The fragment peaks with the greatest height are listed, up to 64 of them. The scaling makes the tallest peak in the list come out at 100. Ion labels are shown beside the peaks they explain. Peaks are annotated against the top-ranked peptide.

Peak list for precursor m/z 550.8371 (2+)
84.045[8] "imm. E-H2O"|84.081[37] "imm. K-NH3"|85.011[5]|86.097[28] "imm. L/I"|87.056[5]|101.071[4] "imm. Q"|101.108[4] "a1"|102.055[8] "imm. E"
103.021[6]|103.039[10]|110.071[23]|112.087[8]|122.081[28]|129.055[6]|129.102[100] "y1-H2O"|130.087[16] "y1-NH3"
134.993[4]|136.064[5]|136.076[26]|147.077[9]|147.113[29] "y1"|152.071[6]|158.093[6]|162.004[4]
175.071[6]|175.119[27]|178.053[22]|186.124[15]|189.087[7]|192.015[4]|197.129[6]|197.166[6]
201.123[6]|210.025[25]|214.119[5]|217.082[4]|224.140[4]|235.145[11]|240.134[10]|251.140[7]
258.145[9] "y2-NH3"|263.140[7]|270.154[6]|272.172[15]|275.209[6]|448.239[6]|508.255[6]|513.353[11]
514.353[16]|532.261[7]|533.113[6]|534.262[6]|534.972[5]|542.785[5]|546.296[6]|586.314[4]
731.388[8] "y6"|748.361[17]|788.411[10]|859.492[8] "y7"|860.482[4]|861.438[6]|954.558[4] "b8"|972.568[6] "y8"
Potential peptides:
1. KIKVEEVQK (98%)
Molecular formula: C49H89N13O15; Monoisotopic mass: 1099.6601 Da; Explained intensity: 37%; Bonds covered: 4 of 8; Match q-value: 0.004; Protein: Multisite-specific tRNA:(cytosine-C(5))-methyltransferase (NCL1, P38205); Precursor neutral mass: 1099.660 Da; Order taken from the database: V4-Q8

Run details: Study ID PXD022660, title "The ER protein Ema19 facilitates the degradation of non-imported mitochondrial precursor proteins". Species in the dataset: Chlamydomonas reinhardtii and Saccharomyces cerevisiae. Sample conditions: material: cell lysate; medium: full medium with 2% glucose; extract: GFP-Trap co-immunoprecipitation, on-bead tryptic digest. Digestion protease: trypsin. For these measurements the instrument was Q Exactive HF. Multiply charged fragments may be listed at their singly charged m/z, since the data were charge-deconvoluted.